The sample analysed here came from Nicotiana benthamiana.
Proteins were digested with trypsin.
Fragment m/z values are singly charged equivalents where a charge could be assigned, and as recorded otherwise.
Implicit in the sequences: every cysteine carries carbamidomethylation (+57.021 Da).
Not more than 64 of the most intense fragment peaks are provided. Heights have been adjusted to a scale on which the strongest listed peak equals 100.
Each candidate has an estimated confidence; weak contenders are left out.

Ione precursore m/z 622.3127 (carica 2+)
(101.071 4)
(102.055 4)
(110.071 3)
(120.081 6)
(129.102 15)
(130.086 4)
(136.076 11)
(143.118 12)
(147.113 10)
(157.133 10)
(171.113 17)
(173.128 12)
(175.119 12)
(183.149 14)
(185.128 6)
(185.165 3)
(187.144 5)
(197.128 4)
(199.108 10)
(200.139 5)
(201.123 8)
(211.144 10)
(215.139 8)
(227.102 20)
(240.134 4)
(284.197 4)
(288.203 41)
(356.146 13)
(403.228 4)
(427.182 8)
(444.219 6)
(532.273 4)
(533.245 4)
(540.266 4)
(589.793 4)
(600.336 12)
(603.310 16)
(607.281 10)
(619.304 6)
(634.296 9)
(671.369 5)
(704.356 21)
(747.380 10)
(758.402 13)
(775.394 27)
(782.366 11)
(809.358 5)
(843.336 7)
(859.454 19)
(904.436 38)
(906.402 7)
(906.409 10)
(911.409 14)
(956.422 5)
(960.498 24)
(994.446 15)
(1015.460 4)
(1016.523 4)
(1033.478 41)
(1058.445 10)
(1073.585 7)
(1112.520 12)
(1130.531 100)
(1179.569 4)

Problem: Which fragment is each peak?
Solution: 102.06 imm. E, 175.12 y1, 183.15 a2, 199.11 int(PQ[+0.9840]-CO), 211.14 b2, 227.10 int(PQ[+0.9840]), 288.20 y2, 356.15 int(PQ[+0.9840]E), 403.23 y3, 427.18 int(PQ[+0.9840]EA), 532.27 y4, 540.27 b5, 603.31 y5, 704.36 y6, 775.39 y7, 904.44 y8, 956.42 b9, 1015.46 y9-H2O, 1033.48 y9, 1112.52 y10-H2O, 1130.53 y10

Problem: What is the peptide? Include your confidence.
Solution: LPQ[+0.9840]EATAEDLR 99%

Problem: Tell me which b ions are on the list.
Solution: b2, b5 and b9.

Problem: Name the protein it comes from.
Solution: RNA-binding protein Musashi homolog 2 isoform X1 (LOC104234800, A0A1U7XAP8, Nicotiana sylvestris), residues 235 to 245; number of other genes with the same peptide: 1.